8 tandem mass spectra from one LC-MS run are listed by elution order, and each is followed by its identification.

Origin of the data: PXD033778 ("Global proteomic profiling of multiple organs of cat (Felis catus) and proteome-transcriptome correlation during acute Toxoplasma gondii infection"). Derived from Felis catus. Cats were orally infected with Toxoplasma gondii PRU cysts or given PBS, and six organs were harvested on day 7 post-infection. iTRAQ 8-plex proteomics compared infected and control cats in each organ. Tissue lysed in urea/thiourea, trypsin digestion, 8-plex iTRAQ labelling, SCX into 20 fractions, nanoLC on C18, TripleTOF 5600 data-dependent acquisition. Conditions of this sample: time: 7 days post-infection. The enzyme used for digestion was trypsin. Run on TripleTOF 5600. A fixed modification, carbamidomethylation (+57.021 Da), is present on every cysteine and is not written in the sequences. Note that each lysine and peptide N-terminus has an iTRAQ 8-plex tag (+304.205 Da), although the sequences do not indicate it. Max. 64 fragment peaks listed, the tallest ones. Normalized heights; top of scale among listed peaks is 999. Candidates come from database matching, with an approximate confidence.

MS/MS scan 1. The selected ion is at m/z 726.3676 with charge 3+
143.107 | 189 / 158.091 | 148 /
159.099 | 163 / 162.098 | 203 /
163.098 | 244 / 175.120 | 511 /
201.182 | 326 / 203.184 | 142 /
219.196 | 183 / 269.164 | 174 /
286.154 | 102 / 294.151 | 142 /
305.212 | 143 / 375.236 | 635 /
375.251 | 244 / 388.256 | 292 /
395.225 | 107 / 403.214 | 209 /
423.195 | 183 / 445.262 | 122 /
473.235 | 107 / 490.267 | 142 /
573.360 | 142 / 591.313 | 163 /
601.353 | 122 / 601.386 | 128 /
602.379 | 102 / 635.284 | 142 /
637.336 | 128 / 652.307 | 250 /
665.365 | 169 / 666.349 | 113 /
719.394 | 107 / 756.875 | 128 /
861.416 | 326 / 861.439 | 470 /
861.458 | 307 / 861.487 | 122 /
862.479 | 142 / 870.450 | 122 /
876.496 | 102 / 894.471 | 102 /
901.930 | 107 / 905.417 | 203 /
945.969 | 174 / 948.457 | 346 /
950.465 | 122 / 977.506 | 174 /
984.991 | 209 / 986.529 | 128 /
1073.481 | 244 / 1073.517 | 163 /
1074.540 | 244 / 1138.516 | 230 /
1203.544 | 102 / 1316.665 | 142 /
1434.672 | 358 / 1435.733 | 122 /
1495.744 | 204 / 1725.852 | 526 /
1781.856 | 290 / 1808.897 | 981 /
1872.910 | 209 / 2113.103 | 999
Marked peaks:
ion	m/z
y3	375.236
y17	1725.852
y1	175.120
y8	861.439
int. PGREPD	652.307
b4	665.365
y5	591.313
y10	1073.517
y1-NH3	158.091
intact tag	305.212
y4	490.267
b10	1316.665
y14 2+	756.875
b15 2+	901.930
y4-NH3	473.235
First choice: M[Oxidation]GGVPGREPDAAQTDSLR
Posterior probability: 90%
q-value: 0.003; Organism: Felis catus; Observed mass: 2176.081 Da; Order taken from the database: G2-V4, P5-E8, P9-D10, A11-Q13, S16-L17

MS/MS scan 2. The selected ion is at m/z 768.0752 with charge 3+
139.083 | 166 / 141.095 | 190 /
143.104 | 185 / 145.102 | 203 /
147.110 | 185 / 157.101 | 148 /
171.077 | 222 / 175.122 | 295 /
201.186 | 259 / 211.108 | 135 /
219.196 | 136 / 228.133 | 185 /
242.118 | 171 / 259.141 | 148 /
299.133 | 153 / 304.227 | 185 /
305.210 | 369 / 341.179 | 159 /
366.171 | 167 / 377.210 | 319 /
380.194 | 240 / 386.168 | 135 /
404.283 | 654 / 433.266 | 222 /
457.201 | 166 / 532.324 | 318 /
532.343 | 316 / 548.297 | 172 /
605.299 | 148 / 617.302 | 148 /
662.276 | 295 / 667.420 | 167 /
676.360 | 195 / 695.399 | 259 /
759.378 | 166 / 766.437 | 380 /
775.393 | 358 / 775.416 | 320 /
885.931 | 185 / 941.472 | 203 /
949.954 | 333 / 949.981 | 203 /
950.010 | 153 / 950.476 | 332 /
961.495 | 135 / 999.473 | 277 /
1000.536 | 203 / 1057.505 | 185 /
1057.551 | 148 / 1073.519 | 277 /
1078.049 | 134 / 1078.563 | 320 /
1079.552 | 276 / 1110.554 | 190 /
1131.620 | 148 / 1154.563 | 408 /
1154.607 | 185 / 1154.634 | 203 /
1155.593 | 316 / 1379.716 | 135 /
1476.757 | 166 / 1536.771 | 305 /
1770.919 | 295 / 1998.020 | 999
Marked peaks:
ion	m/z
b1	404.283
y11	1154.563
b4	766.437
intact tag	305.210
y7	775.393
y17 2+ isotope	950.476
y3	377.210
b2	532.343
y14	1536.771
y1	175.122
b3	695.399
int. PGPQ	380.194
y17 2+	949.981
y17-NH3 2+	941.472
y16 2+	885.931
a3	667.420
b7-NH3	1131.620
y2-NH3	259.141
First choice: VQYAPERPGPQPTAETTR
Posterior probability: 90%
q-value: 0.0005; Organism: Felis catus; Observed mass: 2301.204 Da; Order taken from the database: P5-R7, P8-Q11, P12-E15

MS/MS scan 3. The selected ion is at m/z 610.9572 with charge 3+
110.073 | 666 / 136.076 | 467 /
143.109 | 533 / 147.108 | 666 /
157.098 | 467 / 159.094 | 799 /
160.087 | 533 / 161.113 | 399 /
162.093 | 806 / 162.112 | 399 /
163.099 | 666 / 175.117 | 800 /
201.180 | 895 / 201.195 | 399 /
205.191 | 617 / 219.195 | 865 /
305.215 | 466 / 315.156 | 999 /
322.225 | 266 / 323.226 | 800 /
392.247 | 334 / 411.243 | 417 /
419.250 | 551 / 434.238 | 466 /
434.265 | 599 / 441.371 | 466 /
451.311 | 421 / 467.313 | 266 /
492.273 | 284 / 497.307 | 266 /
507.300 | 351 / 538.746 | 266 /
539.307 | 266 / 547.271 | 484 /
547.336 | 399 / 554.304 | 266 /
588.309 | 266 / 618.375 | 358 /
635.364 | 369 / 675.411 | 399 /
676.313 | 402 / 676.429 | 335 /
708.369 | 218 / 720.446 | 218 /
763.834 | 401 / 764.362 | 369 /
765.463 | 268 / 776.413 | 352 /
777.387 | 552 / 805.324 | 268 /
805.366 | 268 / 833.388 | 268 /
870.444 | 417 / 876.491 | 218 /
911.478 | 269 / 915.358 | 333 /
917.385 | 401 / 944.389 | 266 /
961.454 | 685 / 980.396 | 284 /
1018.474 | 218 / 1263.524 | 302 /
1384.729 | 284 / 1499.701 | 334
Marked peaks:
ion	m/z
y1	175.117
imm. W	159.094
y7	961.454
y4	547.271
intact tag	305.215
y5	676.313
b10 2+	764.362
b1	392.247
y6	805.366
y8 2+	538.746
b2	539.307
First choice: SFSEDREEGWER
Posterior probability: 99%
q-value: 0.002; Organism: Felis catus; Observed mass: 1829.850 Da; Order taken from the database: S3-E4, G9-W10

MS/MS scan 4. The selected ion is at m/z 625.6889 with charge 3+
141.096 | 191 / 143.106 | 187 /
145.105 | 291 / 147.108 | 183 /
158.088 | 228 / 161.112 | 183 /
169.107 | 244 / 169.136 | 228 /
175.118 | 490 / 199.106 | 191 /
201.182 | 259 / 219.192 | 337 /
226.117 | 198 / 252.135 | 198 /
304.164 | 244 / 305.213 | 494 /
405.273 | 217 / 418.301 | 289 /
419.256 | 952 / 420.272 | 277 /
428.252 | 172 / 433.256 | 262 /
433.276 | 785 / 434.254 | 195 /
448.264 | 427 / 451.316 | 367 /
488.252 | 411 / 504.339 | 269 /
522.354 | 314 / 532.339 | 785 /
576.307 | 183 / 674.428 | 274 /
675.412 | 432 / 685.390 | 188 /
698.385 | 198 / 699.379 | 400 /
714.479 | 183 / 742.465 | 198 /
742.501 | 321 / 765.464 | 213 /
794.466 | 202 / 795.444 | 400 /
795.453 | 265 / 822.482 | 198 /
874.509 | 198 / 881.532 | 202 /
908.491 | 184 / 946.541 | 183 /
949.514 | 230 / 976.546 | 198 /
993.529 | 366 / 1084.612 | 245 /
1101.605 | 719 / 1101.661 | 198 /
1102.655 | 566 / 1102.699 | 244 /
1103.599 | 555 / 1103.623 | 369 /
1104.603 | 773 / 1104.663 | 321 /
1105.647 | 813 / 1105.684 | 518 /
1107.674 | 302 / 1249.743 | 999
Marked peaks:
ion	m/z
b1	419.256
b2	532.339
intact tag	305.213
y1	451.316
y2	522.354
a2	504.339
b4	742.465
y5	908.491
a4	714.479
First choice: NIPLPAGPCEAK
Posterior probability: 90%
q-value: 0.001; Organism: Felis catus; Observed mass: 1874.045 Da; Order taken from the database: P3-L4, P5-G7, P8-E10

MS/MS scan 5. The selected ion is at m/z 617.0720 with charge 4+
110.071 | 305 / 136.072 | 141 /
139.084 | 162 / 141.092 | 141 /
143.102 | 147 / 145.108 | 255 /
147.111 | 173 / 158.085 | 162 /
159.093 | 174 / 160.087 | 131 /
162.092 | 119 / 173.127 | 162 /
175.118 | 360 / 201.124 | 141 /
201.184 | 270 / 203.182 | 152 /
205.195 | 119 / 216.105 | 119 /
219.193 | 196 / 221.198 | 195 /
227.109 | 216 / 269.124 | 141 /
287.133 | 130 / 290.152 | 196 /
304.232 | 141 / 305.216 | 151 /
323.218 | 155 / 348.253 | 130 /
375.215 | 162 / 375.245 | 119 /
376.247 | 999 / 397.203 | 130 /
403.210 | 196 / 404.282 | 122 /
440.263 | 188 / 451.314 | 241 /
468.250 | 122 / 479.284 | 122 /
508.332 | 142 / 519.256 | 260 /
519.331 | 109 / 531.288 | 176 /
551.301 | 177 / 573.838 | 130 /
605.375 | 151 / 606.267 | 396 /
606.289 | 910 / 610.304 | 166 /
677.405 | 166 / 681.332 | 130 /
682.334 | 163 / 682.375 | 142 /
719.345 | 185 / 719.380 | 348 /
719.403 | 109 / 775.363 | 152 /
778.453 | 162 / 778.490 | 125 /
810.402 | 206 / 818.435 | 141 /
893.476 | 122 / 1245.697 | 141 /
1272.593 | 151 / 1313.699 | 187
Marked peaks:
ion	m/z
b1	376.247
y5	606.289
y1	175.118
y6	719.380
imm. H	110.071
y4	519.256
int. PPAH	403.210
b8 2+	531.288
b5	778.453
intact tag	305.216
y7	818.435
b10	1245.697
y2-NH3	287.133
a1	348.253
int. PEGLA	468.250
First choice: APPAHPEGLASEADVLSSQER
Posterior probability: 90%
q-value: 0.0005; Organism: Felis catus; Observed mass: 2464.259 Da; Order taken from the database: P2-H5, P6-G8, L9-A10, S11-D14, S18-E20

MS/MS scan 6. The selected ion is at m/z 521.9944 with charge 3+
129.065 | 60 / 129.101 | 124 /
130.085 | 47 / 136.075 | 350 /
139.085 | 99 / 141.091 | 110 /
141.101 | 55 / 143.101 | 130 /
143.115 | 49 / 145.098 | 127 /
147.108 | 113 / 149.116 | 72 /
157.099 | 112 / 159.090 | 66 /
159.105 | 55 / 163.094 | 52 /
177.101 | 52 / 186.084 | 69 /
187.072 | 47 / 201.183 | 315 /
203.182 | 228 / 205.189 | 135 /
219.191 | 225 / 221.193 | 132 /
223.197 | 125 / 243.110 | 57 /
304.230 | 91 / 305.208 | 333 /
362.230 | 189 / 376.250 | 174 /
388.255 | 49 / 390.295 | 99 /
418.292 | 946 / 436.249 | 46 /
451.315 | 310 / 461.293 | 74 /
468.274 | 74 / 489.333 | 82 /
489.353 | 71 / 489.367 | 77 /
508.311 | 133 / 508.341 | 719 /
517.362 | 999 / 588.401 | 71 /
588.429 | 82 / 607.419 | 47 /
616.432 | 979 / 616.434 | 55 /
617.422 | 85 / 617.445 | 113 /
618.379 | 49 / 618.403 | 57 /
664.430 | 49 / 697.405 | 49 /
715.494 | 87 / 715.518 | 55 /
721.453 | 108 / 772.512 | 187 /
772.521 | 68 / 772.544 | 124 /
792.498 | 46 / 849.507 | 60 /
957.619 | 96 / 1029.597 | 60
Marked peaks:
ion	m/z
b1	418.292
intact tag	305.208
y1	451.315
y3	721.453
a1	390.295
y2	607.419
y4	792.498
First choice: LPVASANRK
Posterior probability: 95%
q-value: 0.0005; Organism: Felis catus; Observed mass: 1562.961 Da; Order taken from the database: P2-S5

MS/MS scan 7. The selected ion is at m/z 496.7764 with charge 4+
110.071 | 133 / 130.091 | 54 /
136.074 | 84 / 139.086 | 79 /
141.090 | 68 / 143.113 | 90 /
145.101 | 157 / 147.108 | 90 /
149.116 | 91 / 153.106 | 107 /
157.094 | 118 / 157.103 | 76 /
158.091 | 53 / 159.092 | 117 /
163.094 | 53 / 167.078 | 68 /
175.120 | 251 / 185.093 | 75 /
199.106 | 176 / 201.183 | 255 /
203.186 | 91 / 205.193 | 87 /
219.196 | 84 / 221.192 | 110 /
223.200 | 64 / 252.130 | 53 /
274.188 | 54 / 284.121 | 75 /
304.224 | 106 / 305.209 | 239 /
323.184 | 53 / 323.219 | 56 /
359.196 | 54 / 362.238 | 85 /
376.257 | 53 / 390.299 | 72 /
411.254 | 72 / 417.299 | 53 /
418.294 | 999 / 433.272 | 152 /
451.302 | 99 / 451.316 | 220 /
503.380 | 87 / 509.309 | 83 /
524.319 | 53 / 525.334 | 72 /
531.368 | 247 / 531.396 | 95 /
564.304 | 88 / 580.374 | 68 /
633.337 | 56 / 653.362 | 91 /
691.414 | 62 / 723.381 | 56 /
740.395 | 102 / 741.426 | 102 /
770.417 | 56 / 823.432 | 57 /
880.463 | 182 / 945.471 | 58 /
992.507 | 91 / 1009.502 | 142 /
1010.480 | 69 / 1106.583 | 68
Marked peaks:
ion	m/z
b1	418.294
y1	175.120
intact tag	305.209
y8-CH4SO	880.463
y9-CH4SO	1009.502
imm. H	110.071
y6	740.395
y5	653.362
a2	503.380
int. PEG	284.121
y3	411.254
a1	390.299
y6-NH3	723.381
y2	274.188
y1-NH3	158.091
First choice: LLVPSPEGM[Oxidation]SEIHVR
Posterior probability: 90%
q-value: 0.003; Organism: Felis catus; Observed mass: 1983.076 Da; Order taken from the database: L2-M9, E11-I12

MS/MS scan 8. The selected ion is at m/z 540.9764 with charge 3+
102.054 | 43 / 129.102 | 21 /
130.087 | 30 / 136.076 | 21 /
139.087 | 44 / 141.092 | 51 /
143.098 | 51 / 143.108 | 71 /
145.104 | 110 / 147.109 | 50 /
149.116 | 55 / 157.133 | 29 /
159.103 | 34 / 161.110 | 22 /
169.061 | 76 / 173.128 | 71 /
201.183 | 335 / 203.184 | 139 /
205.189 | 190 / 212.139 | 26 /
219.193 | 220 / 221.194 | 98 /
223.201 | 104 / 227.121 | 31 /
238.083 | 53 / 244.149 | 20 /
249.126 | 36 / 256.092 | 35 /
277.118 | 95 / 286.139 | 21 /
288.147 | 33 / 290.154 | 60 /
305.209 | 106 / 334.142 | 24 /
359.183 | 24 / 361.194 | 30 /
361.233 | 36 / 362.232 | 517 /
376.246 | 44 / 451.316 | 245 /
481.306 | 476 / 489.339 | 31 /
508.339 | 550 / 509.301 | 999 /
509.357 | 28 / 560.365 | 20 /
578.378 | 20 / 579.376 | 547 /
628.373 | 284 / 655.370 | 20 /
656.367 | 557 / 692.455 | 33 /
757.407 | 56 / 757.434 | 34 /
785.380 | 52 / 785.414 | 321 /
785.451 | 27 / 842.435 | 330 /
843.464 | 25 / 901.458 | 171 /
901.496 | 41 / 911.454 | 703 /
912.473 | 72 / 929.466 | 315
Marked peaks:
ion	m/z
b2	509.301
b6-H2O	911.454
b3	656.367
y2	508.339
y3	579.376
b1	362.232
a2	481.306
b5	842.435
b4	785.414
b6	929.466
a3	628.373
y1	451.316
intact tag	305.209
int. FE	277.118
imm. E	102.054
y4	692.455
int. FEG	334.142
First choice: GFFEGSIAGK
Posterior probability: 99%
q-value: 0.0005; Organism: Felis catus; Observed mass: 1619.907 Da; Order taken from the database: none